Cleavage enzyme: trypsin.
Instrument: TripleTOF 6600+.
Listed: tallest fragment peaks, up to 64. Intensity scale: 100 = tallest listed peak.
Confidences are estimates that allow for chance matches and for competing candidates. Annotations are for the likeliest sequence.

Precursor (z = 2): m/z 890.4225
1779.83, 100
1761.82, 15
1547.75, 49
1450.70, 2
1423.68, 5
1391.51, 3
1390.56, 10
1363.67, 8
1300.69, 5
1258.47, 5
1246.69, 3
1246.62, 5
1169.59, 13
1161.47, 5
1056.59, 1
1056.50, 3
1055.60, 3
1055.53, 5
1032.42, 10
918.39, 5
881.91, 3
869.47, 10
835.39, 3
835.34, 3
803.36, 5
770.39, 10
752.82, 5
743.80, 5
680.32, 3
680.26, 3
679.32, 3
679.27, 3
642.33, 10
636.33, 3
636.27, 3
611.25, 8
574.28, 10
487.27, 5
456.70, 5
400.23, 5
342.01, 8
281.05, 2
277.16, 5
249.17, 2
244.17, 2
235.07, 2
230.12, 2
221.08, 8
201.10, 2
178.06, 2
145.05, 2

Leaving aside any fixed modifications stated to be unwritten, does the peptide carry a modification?
No, nothing to report.

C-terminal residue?
Arginine, symbol R.

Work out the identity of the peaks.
{"y4": 400.23, "y7": 642.33, "y8": 770.39, "y9": 869.47, "y10": 1055.53, "y11": 1169.59, "y13": 1363.67, "y14": 1450.70, "y15": 1547.75, "b6": 611.25, "b16++": 803.36, "parent-NH3++": 881.91, "parent": 1779.83}

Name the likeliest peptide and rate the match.
* MTPSGHNWVQGQGAGPR, very strong

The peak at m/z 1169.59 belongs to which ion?
The ion observed at m/z 1169.59 is y11. It represents the last 11 residues (NWVQGQGAGPR), charge 1+.

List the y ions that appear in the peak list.
y4, y7, y8, y9, y10, y11, y13, y14 and y15.